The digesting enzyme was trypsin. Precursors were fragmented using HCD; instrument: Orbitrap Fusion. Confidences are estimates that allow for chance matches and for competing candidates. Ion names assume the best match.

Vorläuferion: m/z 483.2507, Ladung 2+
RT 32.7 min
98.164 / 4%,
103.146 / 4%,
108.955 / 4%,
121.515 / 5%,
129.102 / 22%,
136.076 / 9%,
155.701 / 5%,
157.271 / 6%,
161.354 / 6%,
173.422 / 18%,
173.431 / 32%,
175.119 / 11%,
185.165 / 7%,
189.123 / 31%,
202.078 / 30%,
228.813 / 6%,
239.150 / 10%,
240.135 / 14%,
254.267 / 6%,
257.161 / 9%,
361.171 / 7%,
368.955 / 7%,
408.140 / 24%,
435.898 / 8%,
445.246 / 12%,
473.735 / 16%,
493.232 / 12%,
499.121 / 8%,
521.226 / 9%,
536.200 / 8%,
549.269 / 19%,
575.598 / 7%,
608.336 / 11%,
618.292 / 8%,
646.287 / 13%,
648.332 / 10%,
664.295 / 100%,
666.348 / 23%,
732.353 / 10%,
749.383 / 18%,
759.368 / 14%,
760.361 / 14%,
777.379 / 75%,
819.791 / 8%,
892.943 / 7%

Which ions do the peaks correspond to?
189.123 is y2 | 257.161 is b2 | 549.269 is b4 | 664.295 is b5 | 777.379 is b6 | 239.150 is b2-18 | 240.135 is b2-17 | 646.287 is b5-18 | 759.368 is b6-18 | 749.383 is a6 | 408.140 is internal YED | 521.226 is internal YEDL | 536.200 is internal QYED | 136.076 is Y immonium

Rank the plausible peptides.
KQYEDLLG (prob. 98%)

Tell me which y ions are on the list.
y2.

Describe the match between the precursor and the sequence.
A theoretical m/z of 483.2506 puts the error at +0.3 ppm.